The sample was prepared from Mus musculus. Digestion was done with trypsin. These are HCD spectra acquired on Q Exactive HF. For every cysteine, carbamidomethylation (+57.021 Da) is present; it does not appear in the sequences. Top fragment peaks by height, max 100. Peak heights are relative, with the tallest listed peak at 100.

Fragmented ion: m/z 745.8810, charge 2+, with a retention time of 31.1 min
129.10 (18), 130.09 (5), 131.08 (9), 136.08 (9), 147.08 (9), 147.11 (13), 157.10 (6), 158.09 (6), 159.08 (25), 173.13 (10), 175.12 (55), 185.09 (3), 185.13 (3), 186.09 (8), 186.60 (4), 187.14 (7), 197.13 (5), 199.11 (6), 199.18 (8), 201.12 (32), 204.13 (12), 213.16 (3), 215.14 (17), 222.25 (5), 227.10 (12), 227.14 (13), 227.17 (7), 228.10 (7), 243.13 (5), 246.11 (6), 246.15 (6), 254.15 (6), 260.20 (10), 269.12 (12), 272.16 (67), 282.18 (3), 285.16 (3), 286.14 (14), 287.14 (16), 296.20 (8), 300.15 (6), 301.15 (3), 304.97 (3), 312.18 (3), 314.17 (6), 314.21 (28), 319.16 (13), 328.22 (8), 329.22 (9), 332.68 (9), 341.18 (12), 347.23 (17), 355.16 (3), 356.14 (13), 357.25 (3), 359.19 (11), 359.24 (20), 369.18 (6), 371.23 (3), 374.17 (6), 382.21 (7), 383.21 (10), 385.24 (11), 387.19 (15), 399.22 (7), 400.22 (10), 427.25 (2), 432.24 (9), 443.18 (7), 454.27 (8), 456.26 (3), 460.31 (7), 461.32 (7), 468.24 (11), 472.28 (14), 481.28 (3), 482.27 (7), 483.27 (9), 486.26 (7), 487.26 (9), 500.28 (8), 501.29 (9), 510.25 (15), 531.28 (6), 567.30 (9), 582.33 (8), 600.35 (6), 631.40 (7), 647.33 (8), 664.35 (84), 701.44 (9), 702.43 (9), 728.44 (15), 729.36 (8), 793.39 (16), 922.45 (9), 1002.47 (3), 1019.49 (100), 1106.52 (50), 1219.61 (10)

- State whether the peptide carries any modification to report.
  Negative.

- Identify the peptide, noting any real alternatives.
  SALLSPEEPPASHR (99%)

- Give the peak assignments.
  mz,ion
175.12,y1
312.18,y2
567.30,y5
664.35,y6
793.39,y7
1019.49,y9
510.25,y9²⁺
1106.52,y10
1219.61,y11
159.08,b2
272.16,b3
385.24,b4
158.09,y1-NH3
647.33,y6-NH3
1002.47,y9-NH3
254.15,b3-H2O
454.27,b5-H2O
131.08,a2
357.25,a4
157.10,int(SP-CO)
173.13,int(LS-CO)
185.09,int(SP)
185.13,int(AL)
199.11,int(PE-CO)
199.18,int(LL-CO)
201.12,int(LS)
227.10,int(PE)
227.17,int(LL)
296.20,int(LLS-H2O)
314.21,int(LLS)
356.14,int(PEE)
443.18,int(SPEE)

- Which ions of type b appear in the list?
  b2, b3 and b4.

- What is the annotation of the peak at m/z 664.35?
  m/z 664.35 corresponds to y6, i.e. the last 6 residues (PPASHR), charge 1+.